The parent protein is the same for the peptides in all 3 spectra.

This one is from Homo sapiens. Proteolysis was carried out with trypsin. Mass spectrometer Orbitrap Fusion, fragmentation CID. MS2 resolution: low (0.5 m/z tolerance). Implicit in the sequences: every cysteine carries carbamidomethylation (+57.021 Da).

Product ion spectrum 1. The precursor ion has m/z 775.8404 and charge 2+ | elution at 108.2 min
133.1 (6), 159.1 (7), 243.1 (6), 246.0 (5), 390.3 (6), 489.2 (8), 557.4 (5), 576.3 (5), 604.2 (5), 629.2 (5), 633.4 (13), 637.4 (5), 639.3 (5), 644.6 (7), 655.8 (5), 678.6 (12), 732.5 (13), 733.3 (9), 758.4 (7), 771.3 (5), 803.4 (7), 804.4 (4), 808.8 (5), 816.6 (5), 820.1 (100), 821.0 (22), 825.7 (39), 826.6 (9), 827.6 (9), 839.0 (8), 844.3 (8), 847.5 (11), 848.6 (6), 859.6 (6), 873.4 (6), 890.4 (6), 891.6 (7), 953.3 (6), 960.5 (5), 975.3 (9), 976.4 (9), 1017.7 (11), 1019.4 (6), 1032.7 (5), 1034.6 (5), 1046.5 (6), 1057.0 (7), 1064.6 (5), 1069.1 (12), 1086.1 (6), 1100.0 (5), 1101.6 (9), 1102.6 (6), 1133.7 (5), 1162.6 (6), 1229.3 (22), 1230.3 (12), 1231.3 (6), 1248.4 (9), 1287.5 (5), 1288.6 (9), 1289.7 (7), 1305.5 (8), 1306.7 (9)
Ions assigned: 133.1 = y1, 159.1 = W immonium, 243.1 = b2, 246.0 = y2, 390.3 = y4, 576.3 = y5, 820.1 = y7, 821.0 = y7 isotope, 975.3 = b8, 1248.4 = b10, 1287.5 = b11-H2O, 1288.6 = b11-NH3, 1289.7 = b11-NH3 isotope, 1305.5 = b11
Proposed peptide: NQPYIDDEWSGLN
How sure: 0.98
Not ruled out: none close

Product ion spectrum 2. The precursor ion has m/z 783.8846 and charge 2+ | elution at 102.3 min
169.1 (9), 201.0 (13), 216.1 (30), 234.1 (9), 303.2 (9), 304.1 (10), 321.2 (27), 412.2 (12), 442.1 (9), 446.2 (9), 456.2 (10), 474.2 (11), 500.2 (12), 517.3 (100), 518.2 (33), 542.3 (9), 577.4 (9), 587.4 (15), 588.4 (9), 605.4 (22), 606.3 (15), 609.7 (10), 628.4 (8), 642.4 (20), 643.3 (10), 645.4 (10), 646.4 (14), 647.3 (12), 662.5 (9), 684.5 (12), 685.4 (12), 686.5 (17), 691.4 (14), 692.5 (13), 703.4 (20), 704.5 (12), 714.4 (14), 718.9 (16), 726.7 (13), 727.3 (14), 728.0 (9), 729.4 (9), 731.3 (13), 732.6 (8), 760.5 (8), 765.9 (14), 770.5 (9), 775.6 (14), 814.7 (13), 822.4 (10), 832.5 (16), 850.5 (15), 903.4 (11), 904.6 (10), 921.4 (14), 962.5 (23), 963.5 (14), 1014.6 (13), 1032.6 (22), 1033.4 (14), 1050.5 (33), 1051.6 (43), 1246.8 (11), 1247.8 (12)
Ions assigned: 201.0 = b2, 216.1 = y2-H2O, 234.1 = y2, 303.2 = y3-H2O, 304.1 = y3-NH3, 321.2 = y3, 474.2 = b5-H2O, 500.2 = y5-NH3, 517.3 = y5, 518.2 = y5 isotope, 577.4 = a6, 587.4 = b6-H2O, 605.4 = b6, 646.4 = y6, 662.5 = b7, 832.5 = b9-H2O, 850.5 = b9, 903.4 = b10-H2O, 921.4 = b10, 962.5 = y10, 963.5 = y10 isotope, 1032.6 = b11-H2O, 1033.4 = b11-H2O isotope, 1050.5 = b11, 1246.8 = b13
Proposed peptide: SIFSGIGSTAEPVSQS
How sure: 0.99
Not ruled out: none close

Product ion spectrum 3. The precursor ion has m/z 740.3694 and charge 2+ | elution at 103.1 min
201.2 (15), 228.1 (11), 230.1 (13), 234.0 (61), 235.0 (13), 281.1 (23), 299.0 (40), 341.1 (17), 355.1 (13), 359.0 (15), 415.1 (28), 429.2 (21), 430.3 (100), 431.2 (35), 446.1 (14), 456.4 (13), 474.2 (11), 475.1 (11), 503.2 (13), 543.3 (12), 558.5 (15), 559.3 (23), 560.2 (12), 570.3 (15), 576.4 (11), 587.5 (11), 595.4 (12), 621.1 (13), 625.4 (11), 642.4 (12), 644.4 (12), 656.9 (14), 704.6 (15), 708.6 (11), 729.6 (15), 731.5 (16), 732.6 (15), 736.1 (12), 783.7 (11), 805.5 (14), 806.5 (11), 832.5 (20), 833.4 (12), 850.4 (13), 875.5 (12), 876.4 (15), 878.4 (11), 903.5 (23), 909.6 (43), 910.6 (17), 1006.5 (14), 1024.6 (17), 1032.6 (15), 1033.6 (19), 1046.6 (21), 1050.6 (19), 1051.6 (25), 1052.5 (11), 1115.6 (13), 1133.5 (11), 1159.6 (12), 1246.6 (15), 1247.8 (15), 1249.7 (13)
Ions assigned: 201.2 = b2, 234.0 = y2, 430.3 = y4, 431.2 = y4 isotope, 559.3 = y5, 587.5 = b6-H2O, 644.4 = b7-H2O, 832.5 = b9-H2O, 833.4 = b9-H2O isotope, 850.4 = b9, 875.5 = y9, 903.5 = b10-H2O, 1032.6 = b11-H2O, 1050.6 = b11, 1115.6 = y12-NH3, 1246.6 = b13, 1247.8 = b13 isotope
Proposed peptide: SIFSGIGSTAEPVSQ
How sure: 0.99
Not ruled out: none close

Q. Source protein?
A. Protein LYRIC (MTDH, Q86UE4).

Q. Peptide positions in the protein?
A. SIFSGIGSTAEPVSQ (344-358), SIFSGIGSTAEPVSQS (344-359), NQPYIDDEWSGLN (371-383).

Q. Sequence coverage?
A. 29 of 582 amino acid residues (5%).